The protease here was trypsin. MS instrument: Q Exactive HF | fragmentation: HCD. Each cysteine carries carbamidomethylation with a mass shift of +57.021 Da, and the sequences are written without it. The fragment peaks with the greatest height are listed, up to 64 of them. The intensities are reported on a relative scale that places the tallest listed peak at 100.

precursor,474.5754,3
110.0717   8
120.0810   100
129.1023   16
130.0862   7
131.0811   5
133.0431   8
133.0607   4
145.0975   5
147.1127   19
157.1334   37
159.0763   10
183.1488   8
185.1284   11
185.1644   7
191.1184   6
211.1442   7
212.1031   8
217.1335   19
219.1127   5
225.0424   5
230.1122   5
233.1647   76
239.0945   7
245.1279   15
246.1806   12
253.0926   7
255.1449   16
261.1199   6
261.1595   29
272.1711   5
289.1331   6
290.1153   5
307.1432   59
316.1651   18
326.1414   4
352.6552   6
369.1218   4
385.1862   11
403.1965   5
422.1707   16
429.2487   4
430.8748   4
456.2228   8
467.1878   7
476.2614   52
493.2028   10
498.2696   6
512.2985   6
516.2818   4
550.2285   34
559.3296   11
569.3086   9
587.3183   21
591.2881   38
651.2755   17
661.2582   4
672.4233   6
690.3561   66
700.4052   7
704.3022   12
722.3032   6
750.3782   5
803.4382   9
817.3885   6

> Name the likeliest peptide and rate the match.
LPFASALATGADCK, 99%

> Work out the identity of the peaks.
147.1127 y1; 307.1432 y2; 422.1707 y3; 493.2028 y4; 550.2285 y5; 651.2755 y6; 326.1414 y6^2; 211.1442 b2; 429.2487 b4; 516.2818 b5; 587.3183 b6; 700.4052 b7; 129.1023 y1-18; 130.0862 y1-17; 289.1331 y2-18; 290.1153 y2-17; 704.3022 y7-18; 352.6552 y7-18^2; 817.3885 y8-18; 498.2696 b5-18; 569.3086 b6-18; 183.1488 a2; 212.1031 internal-ASA-18; 230.1122 internal-ASA; 316.1651 internal-PFA; 403.1965 internal-PFAS; 120.0810 imm. F; 133.0431 imm. C(cam)

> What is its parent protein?
Uncharacterized protein (CHLRE_09g392867v5, A0A2K3DCH9), residues 3782 to 3795 (other genes whose proteins hold it: 1).